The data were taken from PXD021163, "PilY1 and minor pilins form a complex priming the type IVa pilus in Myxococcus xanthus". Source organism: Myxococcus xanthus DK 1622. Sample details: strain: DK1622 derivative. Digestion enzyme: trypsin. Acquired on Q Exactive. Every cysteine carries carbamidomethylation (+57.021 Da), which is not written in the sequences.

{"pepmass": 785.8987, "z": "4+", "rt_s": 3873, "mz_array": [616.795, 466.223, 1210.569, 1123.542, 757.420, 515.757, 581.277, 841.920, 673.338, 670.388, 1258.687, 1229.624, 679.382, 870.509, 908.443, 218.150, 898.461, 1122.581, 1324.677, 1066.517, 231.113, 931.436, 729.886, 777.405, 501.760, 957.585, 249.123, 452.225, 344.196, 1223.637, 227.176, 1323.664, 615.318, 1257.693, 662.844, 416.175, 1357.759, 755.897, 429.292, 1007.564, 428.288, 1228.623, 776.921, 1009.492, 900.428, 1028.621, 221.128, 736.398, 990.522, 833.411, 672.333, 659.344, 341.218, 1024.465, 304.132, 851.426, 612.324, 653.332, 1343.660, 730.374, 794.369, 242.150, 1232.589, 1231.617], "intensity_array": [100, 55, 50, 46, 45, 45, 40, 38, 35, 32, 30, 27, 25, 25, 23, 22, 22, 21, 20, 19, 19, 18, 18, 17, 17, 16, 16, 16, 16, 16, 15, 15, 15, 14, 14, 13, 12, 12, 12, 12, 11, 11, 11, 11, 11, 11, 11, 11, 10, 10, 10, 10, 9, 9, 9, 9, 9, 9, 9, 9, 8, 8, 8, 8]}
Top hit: ATQDIHGAHVMALLGDSVTTDHISPAGNIAK
Posterior probability: 0.99
Mods: none | Calculated mass: 3139.5720 Da | Precursor mass error: -2.0 ppm | Bond coverage: 16 of 30 | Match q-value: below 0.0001 | Protein match: Aconitate hydratase (acnA, Q1DCK3) | Observed mass: 3139.566 Da | Stretches of unproven order: A1-D4, I5-H9, G15-D16, S17-V18, P25-I29, A30-K31
Assigned peaks:
218.150 → y2
227.176 → int. LL
416.175 → b4
466.223 → b9(2+)
515.757 → b10(2+)
581.277 → b11(2+)
612.324 → y12(2+)
616.795 → b12(2+)
662.844 → y13(2+)
670.388 → y7
673.338 → b13(2+)
729.886 → b14(2+)
755.897 → y15(2+)
757.420 → y8
833.411 → y17-17(2+)
841.920 → y17(2+)
870.509 → y9
898.461 → y18(2+)
931.436 → b9
990.522 → y20(2+)
1007.564 → y10
1122.581 → y11
1223.637 → y12
1229.624 → y25-17(2+)
1232.589 → b12
1324.677 → y13